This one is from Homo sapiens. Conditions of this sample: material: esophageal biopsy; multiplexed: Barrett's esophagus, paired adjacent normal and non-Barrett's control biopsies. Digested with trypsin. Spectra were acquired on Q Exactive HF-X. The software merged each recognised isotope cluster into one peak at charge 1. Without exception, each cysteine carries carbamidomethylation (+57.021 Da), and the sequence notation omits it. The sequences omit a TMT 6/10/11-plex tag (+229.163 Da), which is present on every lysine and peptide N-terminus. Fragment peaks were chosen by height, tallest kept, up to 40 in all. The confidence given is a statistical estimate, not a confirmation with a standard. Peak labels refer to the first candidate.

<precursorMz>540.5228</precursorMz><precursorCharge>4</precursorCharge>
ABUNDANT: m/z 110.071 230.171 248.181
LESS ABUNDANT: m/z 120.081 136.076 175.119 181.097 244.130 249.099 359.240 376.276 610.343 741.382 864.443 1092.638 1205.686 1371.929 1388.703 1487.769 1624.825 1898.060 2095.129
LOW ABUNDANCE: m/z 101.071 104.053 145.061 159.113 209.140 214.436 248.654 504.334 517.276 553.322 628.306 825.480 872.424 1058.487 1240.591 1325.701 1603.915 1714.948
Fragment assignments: 101.071 Imm-Q; 104.053 Imm-M; 110.071 Imm-H; 136.076 Imm-Y; 175.119 y(1); 230.171 cleaved tag; 248.654 y(4)++; 359.240 y(3); 553.322 y(5); 610.343 y(6); 741.382 y(7); 872.424 y(8); 1058.487 y(10); 1240.591 y(12)-H2O
Assignment: SGVYQHVTGEMMGGHAIR
How sure: good
Other possibilities: none in contention
Molecular formula: C89[13C]4H148N27[15N]O27S2
Error: +0.3 ppm
Intensity explained: 46%
Bond coverage: 8 of 17
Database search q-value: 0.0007